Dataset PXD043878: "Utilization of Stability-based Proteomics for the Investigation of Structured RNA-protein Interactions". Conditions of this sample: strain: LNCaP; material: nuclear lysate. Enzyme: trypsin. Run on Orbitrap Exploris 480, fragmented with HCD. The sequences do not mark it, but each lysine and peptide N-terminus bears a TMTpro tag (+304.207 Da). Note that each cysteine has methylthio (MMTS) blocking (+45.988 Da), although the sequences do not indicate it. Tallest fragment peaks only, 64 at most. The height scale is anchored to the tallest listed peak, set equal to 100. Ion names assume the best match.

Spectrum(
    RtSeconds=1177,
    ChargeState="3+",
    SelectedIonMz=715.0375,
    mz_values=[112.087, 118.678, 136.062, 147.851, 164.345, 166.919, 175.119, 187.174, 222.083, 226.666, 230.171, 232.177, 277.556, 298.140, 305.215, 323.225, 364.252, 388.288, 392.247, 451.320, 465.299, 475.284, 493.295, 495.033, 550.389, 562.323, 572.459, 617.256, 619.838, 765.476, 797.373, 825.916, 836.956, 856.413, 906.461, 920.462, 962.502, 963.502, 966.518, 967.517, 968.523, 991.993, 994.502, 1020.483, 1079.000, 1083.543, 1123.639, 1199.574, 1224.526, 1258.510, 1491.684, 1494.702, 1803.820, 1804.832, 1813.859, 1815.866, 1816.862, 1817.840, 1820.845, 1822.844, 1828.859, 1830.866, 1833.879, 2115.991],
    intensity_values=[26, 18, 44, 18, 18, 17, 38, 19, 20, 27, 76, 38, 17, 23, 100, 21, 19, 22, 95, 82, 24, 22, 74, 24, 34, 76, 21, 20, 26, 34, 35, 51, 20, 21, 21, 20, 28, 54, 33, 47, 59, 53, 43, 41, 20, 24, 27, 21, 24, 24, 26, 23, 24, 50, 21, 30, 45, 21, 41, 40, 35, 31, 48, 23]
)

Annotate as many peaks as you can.
mz,ion
451.320,y1 +K
550.389,y2 +V
765.476,y4 +SQ
1123.639,y7 +SRD
562.323,y7++
619.838,y8++ +D
825.916,y12++
392.247,b1 +S
493.295,b2 +T
1020.483,b7
797.373,b12++
475.284,b2-H2O
364.252,a1
465.299,a2
298.140,int PAE
112.087,R-NH3 immonium
305.215,whole tag

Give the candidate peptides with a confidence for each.
1) STPAEDDSRDSQVK (very strong)

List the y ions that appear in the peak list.
y1, y2, y4, y7, y8 and y12.

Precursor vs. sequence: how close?
Calculated m/z: 715.0423; error: -6.7 ppm.

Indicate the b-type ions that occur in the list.
b1, b2, b7 and b12.